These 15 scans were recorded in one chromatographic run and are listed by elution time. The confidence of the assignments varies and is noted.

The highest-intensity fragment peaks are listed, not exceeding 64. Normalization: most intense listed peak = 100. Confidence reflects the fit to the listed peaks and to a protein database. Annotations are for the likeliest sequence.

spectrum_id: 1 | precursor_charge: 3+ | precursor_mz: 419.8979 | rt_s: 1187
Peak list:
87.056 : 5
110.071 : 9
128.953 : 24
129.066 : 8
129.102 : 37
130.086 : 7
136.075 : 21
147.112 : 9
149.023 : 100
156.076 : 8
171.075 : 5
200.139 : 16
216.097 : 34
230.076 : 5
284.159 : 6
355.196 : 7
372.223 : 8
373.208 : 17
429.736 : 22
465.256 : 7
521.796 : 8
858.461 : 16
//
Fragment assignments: 147.112 y1, 373.208 y3, 372.223 y6^2+, 858.461 y7, 429.736 y7^2+, 465.256 y8^2+, 521.796 y9^2+, 216.097 b2, 129.102 y1-18, 130.086 y1-17, 355.196 y3-18, 87.056 immonium N
ID: TNLAN(deam)NKKPEK
Reliability: 80%
Lower-ranked matches: TNLANN(deam)KKPEK, probability 15%
These differ only in where the modification sits.
From protein: Protein GVP36 (GVP36, P40531); Residues: 223-233; Taxon: Saccharomyces cerevisiae

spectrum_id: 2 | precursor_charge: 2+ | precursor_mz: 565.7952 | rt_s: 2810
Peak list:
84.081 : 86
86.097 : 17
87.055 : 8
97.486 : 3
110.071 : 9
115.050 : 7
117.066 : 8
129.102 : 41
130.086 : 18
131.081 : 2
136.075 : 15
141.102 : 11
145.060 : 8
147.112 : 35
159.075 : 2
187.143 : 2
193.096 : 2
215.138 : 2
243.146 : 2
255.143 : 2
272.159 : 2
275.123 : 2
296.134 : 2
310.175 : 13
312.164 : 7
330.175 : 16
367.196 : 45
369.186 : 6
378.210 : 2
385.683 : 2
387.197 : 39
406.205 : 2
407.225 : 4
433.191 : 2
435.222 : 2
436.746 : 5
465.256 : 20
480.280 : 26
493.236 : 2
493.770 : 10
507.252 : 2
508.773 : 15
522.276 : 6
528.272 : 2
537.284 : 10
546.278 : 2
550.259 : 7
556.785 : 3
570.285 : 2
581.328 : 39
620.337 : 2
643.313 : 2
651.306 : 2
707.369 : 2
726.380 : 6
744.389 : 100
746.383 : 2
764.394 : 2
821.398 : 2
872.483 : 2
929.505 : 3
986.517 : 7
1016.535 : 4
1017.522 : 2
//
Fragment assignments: 147.112 y1, 310.175 y2, 367.196 y3, 480.280 y4, 581.328 y5, 744.389 y6, 986.517 y7, 493.770 y7^2+, 522.276 y8^2+, 145.060 b2, 387.197 b3, 550.259 b4, 651.306 b5, 764.394 b6, 129.102 y1-18, 130.086 y1-17, 726.380 y6-18, 369.186 b3-18, 746.383 b6-18, 117.066 a2, 556.785 p-18^2+, 187.143 internal TL-28, 215.138 internal TL, 272.159 internal TLG, 378.210 internal K(gg)Y-28, 406.205 internal K(gg)Y, 435.222 internal YTLG, 507.252 internal K(gg)YT, 620.337 internal K(gg)YTL, 84.081 immonium K-17, 86.097 immonium L/I, 136.075 immonium Y
ID: SGK(gg)YTLGYK
Reliability: 85%
Precursor mass error: -0.8 ppm; Cleavages seen: 8 of 8; From protein: Large ribosomal subunit protein eL30 (RPL30, P14120); Residues: 20-28; Taxon: Saccharomyces cerevisiae

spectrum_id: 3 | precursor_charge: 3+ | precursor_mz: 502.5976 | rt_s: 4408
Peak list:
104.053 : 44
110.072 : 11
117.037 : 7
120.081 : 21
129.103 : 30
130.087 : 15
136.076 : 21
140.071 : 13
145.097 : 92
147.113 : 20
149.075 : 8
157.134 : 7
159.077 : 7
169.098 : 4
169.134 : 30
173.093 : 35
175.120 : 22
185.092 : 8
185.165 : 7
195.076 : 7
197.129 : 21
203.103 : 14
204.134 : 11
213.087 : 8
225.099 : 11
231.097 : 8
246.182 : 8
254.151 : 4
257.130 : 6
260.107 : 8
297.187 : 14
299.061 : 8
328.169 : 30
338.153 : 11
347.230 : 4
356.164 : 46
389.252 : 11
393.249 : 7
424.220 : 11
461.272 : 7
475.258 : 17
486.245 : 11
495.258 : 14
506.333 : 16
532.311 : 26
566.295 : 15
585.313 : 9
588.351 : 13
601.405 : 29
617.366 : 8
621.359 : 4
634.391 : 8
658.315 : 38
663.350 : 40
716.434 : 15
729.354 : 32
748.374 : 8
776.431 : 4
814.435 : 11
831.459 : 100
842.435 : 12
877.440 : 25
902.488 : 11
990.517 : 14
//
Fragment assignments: 147.113 y1, 347.230 y3, 461.272 y4, 532.311 y5, 663.350 y6, 776.431 y7, 658.315 b6, 729.354 b7, 842.435 b8, 129.103 y1-18, 130.087 y1-17, 104.053 immonium M
ID: SRTPTDALMANSIK via the M+1 peak
Reliability: 99%
Cleavages seen: 7 of 13; From protein: SRP-independent targeting protein 1 (SND1, Q04007); Residues: 738-751; Taxon: Saccharomyces cerevisiae

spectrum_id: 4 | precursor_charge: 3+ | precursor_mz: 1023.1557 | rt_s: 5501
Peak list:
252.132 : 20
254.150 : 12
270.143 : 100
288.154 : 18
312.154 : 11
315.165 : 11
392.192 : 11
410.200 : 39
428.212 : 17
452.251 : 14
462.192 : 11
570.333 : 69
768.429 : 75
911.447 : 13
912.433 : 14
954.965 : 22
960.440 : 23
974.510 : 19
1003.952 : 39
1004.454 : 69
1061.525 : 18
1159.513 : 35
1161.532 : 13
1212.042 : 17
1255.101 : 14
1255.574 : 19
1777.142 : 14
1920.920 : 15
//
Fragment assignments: 570.333 y5, 768.429 y7, 1159.513 y10, 960.440 y18^2+, 1003.952 y19^2+, 288.154 b3, 1061.525 b11, 974.510 y9-98, 1255.574 y11-17, 911.447 y18-98^2+, 954.965 y19-98^2+, 270.143 b3-18, 315.165 internal SNI, 1004.454 y19^2+ M+1
ID: LSSLSASTSNISPSTSSTSISHS(ph)PTPANLR
Reliability: 85%
Precursor mass error: -1.8 ppm; Cleavages seen: 6 of 29; From protein: Protein LDB19 (LDB19, Q12502); Residues: 102-131; Taxon: Saccharomyces cerevisiae

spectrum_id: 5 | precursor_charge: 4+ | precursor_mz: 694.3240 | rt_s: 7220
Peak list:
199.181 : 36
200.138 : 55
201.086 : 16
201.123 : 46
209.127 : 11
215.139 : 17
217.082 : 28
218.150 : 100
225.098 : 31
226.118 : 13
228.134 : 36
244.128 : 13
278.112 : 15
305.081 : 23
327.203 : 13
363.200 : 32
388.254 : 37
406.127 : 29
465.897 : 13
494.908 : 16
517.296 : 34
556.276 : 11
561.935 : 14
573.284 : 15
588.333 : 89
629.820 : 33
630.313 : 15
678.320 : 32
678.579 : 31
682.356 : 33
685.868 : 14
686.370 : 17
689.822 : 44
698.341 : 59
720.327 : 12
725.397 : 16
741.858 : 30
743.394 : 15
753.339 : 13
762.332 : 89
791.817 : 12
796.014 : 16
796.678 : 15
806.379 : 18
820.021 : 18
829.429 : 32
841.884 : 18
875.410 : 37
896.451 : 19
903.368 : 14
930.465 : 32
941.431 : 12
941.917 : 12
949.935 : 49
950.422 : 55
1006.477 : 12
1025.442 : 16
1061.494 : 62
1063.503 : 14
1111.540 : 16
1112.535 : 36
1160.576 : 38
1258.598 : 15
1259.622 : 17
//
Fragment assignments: 218.150 y2, 388.254 y4, 517.296 y5, 588.333 y6, 725.397 y7, 363.200 y7^2+, 896.451 y9, 1111.540 y11, 556.276 y11^2+, 629.820 y12^2+, 698.341 y13^2+, 465.897 y13^3+, 741.858 y14^2+, 494.908 y14^3+, 806.379 y15^2+, 949.935 y18^2+, 1006.477 y19^2+, 1025.442 b18^2+, 753.339 b20^3+, 820.021 b22^3+, 200.138 y2-18, 201.123 y2-17, 941.431 y18-17^2+, 678.320 p-64^4+, 689.822 p-18^4+, 201.086 internal EA, 217.082 internal DT, 225.098 internal SH, 244.128 internal DK
ID: (carb)-M(ox)DTDKLISEAESHFSQGNHAEAVAK
Reliability: 65%
Lower-ranked matches: M(ox)DTDK(carb)LISEAESHFSQGNHAEAVAK, probability 10%
These differ only in where the modification sits.

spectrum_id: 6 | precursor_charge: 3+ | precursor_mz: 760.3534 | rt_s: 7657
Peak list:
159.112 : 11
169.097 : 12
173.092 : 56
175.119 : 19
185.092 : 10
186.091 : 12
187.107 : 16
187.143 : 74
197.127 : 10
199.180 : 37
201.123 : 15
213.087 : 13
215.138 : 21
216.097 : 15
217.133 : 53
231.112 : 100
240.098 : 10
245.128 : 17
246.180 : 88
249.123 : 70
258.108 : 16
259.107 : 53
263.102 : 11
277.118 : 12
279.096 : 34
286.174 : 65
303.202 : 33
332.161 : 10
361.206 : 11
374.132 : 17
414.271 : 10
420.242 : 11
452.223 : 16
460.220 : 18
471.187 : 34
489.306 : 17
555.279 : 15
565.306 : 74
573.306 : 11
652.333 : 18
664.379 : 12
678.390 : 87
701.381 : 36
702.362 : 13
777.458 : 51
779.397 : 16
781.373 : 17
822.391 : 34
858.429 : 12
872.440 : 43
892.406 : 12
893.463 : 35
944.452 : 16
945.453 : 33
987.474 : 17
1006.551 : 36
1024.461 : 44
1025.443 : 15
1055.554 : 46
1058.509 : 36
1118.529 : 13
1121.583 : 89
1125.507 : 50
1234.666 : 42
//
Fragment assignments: 246.180 y2, 361.206 y3, 489.306 y4, 701.381 y6, 872.440 y8, 987.474 y9, 1058.509 y10, 822.391 y15^2+, 944.452 y17^2+, 277.118 b2, 259.107 b2-18, 374.132 b3-18, 471.187 b4-18, 249.123 a2, 332.161 internal PFS, 460.220 internal PFSQ, 555.279 internal PDKDV
ID: EFDPFSQLEQAN(deam)GNPDKDVK
Reliability: 98%
Precursor mass error: -0.3 ppm; Cleavages seen: 10 of 19; From protein: Vacuolar protein sorting-associated protein 9 (VPS9, P54787); Residues: 12-31; Taxon: Saccharomyces cerevisiae

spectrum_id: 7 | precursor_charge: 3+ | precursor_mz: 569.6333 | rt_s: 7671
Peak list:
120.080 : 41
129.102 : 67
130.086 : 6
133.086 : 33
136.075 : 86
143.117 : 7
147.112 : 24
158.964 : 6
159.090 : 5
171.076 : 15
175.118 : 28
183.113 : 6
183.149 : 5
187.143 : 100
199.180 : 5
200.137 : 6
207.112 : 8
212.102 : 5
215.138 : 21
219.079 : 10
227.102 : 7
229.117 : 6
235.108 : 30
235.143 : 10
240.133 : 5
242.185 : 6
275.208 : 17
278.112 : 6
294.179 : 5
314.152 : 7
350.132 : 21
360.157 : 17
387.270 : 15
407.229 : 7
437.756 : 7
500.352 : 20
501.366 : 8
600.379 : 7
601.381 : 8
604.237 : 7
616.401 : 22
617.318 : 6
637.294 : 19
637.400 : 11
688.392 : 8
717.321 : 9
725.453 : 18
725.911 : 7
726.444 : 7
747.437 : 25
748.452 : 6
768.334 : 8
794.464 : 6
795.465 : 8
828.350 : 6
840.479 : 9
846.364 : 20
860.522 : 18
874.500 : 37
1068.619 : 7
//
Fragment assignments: 147.112 y1, 275.208 y2, 616.401 y5, 747.437 y6, 860.522 y7, 604.237 b5, 717.321 b6, 846.364 b7, 129.102 y1-18, 130.086 y1-17, 828.350 b7-18, 219.079 a2
ID: DMNKDIELMDLLKK via the M+1 peak
Reliability: 99%
Cleavages seen: 7 of 13; From protein: rDNA transcriptional regulator POL5 (POL5, P39985); Residues: 925-938; Taxon: Saccharomyces cerevisiae

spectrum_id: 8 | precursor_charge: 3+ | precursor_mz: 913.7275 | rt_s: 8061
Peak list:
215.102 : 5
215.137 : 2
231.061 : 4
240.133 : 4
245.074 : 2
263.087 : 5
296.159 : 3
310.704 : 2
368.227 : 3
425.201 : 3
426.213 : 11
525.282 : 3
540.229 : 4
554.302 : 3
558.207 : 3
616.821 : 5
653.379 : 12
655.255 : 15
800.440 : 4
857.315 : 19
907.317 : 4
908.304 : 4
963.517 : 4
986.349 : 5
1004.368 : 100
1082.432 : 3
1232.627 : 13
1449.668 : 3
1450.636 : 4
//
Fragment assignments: 263.087 y2, 907.317 y8, 1004.368 y9, 215.102 b2, 1082.432 b9, 1449.668 b13, 245.074 y2-18, 986.349 y9-18, 231.061 internal DD, 240.133 internal PAA, 296.159 internal PPT, 368.227 internal KPAA, 425.201 internal PPTE, 426.213 internal PAAW, 525.282 internal PAAWV, 540.229 internal PPTED, 558.207 internal PTEDD, 655.255 internal PPTEDD
ID: DVANDQEYFKPAAWVPPTEDDSDE via the M+1 peak
Reliability: 85%
Cleavages seen: 6 of 23; From protein: Diphthine methyl ester synthase (DPH5, P32469); Residues: 277-300; Taxon: Saccharomyces cerevisiae

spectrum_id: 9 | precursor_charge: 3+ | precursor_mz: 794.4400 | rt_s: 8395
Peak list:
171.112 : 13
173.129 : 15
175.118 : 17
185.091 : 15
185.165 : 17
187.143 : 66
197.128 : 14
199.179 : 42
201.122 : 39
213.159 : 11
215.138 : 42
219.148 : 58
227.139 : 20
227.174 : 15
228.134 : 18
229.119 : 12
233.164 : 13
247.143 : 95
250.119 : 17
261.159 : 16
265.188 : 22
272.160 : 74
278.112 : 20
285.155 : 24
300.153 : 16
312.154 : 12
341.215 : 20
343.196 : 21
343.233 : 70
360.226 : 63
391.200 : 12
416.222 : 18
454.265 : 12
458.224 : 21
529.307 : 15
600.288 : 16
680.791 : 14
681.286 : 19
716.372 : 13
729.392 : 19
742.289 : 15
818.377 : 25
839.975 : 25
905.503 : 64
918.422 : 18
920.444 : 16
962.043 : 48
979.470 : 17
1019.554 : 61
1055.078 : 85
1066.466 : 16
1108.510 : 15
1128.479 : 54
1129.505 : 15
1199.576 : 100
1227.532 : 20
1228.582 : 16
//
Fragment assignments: 343.233 y3, 905.503 y15^2+, 962.043 y16^2+, 1055.078 y18^2+, 272.160 b3, 343.196 b4, 458.224 b5, 454.265 y4-18, 300.153 internal LAD
ID: TGLADLMVLRPSIFHEKEPVK via the M+1 peak
Reliability: 90%
Cleavages seen: 5 of 20; From protein: Glucose-signaling factor 2 (GSF2, Q04697); Residues: 37-57; Taxon: Saccharomyces cerevisiae

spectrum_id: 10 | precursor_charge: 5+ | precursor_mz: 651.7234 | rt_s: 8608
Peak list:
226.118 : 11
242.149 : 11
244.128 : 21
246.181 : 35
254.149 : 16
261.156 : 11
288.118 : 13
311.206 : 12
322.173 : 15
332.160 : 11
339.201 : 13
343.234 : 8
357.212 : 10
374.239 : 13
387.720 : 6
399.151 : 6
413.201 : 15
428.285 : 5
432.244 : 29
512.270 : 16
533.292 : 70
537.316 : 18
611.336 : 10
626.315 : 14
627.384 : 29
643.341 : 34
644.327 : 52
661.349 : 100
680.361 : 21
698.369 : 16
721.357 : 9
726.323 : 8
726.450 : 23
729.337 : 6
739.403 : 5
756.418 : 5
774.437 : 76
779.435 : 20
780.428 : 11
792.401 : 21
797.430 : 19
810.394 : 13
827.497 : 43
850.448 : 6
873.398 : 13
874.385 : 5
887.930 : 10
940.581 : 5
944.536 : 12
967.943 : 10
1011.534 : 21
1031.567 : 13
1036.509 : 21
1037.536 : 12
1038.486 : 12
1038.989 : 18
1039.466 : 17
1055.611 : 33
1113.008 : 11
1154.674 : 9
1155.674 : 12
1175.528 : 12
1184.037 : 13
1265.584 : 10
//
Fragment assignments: 246.181 y2, 432.244 y4, 533.292 y5, 661.349 y6, 774.437 y7, 387.720 y7^2+, 944.536 y9, 1031.567 y10, 244.128 b3, 357.212 b4, 887.930 b16^2+, 1038.989 b19^2+, 643.341 y6-18, 644.327 y6-17, 322.173 y6-18^2+, 756.418 y7-18, 226.118 b3-18, 339.201 b4-18, 1175.528 b22-18^2+, 242.149 internal IQ, 288.118 internal TGE, 332.160 internal PYA
ID: AATLYC(triox)LSHGHKPYAIMNGFSGLIQTGEVK
Reliability: 30%

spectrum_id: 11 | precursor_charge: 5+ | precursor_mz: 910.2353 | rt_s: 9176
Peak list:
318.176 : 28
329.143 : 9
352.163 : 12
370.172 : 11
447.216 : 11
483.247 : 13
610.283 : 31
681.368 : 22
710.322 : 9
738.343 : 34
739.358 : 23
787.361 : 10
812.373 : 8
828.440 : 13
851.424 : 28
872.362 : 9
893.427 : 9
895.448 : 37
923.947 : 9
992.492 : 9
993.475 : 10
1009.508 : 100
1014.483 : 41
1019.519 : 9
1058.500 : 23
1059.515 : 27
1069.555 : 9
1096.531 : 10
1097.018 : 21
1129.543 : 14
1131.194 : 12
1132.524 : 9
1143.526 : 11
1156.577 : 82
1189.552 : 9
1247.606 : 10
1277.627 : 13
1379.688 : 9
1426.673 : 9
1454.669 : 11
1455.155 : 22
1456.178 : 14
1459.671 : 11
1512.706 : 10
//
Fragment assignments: 318.176 y3, 447.216 y4, 610.283 y5, 738.343 y6, 851.424 y7, 1014.483 y8, 1143.526 y9, 1459.671 y12, 923.947 y15^2+, 1096.531 y18^2+, 1189.552 y19^2+, 1454.669 y24^2+, 329.143 b3, 710.322 b6, 1009.508 b9, 1156.577 b10, 893.427 b8-17, 992.492 b9-17, 1379.688 b13-18, 370.172 internal PGSQ, 681.368 internal PFHTVV
ID: DNVPFHTVVFPGSQLGTEENWTMLHHLNTTEYLQYENGK via the M+1 peak
Reliability: 75%
Lower-ranked matches: DNVPFHTVVFPGSQLGTEEN(deam)WTMLHHLNTTEYLQYENGK, probability 10%
A deamidated peptide is hard to tell from a heavier isotope of the unmodified one.
From protein: Methionine--tRNA ligase, cytoplasmic (MES1, P00958); Residues: 487-525; Taxon: Saccharomyces cerevisiae

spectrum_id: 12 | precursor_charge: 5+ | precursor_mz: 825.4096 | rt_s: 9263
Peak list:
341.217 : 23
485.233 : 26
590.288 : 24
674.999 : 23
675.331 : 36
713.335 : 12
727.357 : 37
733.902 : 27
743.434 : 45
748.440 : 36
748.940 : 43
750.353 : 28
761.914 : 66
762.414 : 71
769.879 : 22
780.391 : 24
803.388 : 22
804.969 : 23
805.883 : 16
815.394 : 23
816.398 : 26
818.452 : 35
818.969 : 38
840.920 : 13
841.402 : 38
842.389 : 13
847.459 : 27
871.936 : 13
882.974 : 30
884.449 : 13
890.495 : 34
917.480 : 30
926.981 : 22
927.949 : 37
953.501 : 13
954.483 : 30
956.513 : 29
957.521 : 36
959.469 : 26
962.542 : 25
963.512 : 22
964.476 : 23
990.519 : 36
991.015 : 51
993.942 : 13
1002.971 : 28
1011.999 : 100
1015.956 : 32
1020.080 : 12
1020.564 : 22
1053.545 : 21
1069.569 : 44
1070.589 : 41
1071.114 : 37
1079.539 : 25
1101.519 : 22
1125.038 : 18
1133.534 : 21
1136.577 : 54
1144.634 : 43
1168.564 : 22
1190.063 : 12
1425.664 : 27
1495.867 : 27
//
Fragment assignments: 590.288 y5, 727.357 y6, 841.402 y7, 954.483 y8, 1053.545 y9, 1168.564 y10, 1425.664 y12, 713.335 y12^2+, 769.879 y13^2+, 840.920 y15^2+, 884.449 y16^2+, 927.949 y17^2+, 1011.999 y19^2+, 674.999 y19^3+, 1133.534 y22^2+, 1190.063 y23^2+, 847.459 b8, 1079.539 b10, 1136.577 b11, 871.936 b17^2+, 1002.971 y19-18^2+, 1125.038 y22-17^2+, 485.233 internal PASSAA, 675.331 y19^3+ M+1
ID: TELVHGPITMGLGSTTFLDGAPASSAAIEQDVINHAQESR via the M+2 peak
Reliability: 90%
Cleavages seen: 17 of 39; From protein: Uncharacterized protein YHR097C (YHR097C, P38809); Residues: 245-284; Taxon: Saccharomyces cerevisiae

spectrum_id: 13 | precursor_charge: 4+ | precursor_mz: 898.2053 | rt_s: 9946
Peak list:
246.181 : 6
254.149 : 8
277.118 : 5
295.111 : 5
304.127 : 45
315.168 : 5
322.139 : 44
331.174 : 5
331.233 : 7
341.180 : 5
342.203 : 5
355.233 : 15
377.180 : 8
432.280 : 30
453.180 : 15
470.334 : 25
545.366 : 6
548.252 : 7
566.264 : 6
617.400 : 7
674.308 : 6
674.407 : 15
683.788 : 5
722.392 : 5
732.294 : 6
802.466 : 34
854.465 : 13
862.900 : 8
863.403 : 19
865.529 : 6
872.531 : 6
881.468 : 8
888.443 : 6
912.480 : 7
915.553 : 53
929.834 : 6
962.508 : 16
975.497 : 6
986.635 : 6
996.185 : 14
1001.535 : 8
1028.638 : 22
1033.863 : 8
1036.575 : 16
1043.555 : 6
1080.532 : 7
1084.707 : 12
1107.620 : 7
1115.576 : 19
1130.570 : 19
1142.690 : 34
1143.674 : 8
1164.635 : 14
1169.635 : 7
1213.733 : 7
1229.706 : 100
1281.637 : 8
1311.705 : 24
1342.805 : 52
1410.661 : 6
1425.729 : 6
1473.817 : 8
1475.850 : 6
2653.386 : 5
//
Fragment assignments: 674.308 y6, 888.443 y8, 1001.535 y9, 1115.576 y10, 1311.705 y12, 1425.729 y13, 862.900 b15^2+, 315.168 y3-18, 683.788 b12-17^2+
ID: ADNHFKDTYGFSILDIVIN(deam)NPVNLTIHFGGEK
Reliability: 35%
Lower-ranked matches: ADNHFKDTYGFSILDIVINNPVNLTIHFGGEK via the M+1 peak, probability 15%; ADNHFKDTYGFSILDIVINN(deam)PVNLTIHFGGEK, probability 5%
A deamidated peptide is hard to tell from a heavier isotope of the unmodified one.

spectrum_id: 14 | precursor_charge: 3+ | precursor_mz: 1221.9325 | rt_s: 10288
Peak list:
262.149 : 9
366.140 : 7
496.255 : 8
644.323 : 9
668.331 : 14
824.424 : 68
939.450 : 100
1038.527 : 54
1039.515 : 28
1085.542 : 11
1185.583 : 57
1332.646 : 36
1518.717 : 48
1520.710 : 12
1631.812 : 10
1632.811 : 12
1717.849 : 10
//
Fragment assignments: 262.149 y2, 496.255 y4, 668.331 y6, 824.424 y8, 939.450 y9, 1038.527 y10, 1185.583 y11, 1332.646 y12, 1518.717 y14, 1631.812 y15, 644.323 b6, 1085.542 b10, 1717.849 b15, 1632.811 y15 M+1
ID: EKDTVAELQAQLDYLNAELGEFFVN(deam)GVATSFSR via the M+1 peak
Reliability: 90%
Cleavages seen: 13 of 32; From protein: Fatty acid synthase subunit alpha (FAS2, P19097); Residues: 364-396; Taxon: Saccharomyces cerevisiae

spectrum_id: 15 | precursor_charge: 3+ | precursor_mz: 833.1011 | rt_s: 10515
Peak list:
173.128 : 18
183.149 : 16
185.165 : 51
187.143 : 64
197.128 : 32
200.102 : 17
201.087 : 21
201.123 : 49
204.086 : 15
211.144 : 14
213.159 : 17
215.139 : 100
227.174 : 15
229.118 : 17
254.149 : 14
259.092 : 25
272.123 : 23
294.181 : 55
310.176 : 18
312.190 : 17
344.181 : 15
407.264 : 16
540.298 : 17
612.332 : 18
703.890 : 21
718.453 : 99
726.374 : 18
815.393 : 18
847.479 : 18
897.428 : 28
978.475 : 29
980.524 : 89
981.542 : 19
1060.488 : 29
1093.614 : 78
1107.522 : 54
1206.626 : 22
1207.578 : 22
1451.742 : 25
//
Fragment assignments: 294.181 y2, 407.264 y3, 718.453 y6, 980.524 y8, 1093.614 y9, 272.123 b3, 312.190 internal PLT
ID: GVDASALEGATFGNILC(mmts)LPLTIFK via the M+1 peak
Reliability: 90%
Cleavages seen: 6 of 23; From protein: Protein SNQ2 (SNQ2, P32568); Residues: 139-162; Taxon: Saccharomyces cerevisiae

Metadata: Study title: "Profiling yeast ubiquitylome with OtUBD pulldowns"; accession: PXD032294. This one is from Saccharomyces cerevisiae. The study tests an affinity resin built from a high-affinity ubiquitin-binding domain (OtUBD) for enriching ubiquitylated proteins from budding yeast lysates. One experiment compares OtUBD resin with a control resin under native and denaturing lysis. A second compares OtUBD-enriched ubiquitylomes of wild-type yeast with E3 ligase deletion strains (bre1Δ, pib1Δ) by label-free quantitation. Sample conditions: material: whole cell lysate, affinity pulldown eluate; medium: YPD; time: mid-exponential phase. The proteins were cleaved with trypsin. What were the spectra measured on? Q Exactive.